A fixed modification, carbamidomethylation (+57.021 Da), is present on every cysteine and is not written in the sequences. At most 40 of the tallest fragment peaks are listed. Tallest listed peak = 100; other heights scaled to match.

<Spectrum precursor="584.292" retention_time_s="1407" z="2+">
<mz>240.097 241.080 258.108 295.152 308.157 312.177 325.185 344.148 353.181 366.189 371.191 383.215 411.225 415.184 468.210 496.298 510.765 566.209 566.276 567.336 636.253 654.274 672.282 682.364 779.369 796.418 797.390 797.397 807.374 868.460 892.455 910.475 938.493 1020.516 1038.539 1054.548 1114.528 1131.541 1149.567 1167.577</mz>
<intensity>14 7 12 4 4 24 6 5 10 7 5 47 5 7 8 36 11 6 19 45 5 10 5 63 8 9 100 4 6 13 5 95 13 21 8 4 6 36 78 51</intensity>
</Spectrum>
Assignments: 312.177 y2 +HR; 383.215 y3 +A; 496.298 y4 +L; 567.336 y5 +A; 682.364 y6 +D; 797.390 y7 +D; 910.475 y8 +L; 1038.539 y9 +Q; 258.108 b2 +EQ; 371.191 b3 +L; 672.282 b6 +DDA; 295.152 y2-NH3; 366.189 y3-NH3; 892.455 y8-H2O; 1020.516 y9-H2O; 510.765 y9-H2O(2+); 240.097 b2-H2O; 241.080 b2-NH3; 353.181 b3-H2O; 468.210 b4-H2O; 654.274 b6-H2O; 1167.577 parent; 344.148 int. LDD; 415.184 int. LDDA
Match: EQLDDALAHR, secure
PTMs: none
Chemical formula: C48H78N16O18
Monoisotopic mass: 1166.5680 Da
Cleavages seen: 8 of 9
From protein: LptE superfamily protein (CCNA_03866, A0A0H3CG81)
Location: 54-63

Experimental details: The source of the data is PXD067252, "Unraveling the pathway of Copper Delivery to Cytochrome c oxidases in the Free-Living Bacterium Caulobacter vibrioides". Organism: Caulobacter vibrioides NA1000. Conditions of this sample: strain: NA1000; material: whole cells. Proteolysis was carried out with trypsin. Tandem mass spectra were obtained on timsTOF Pro.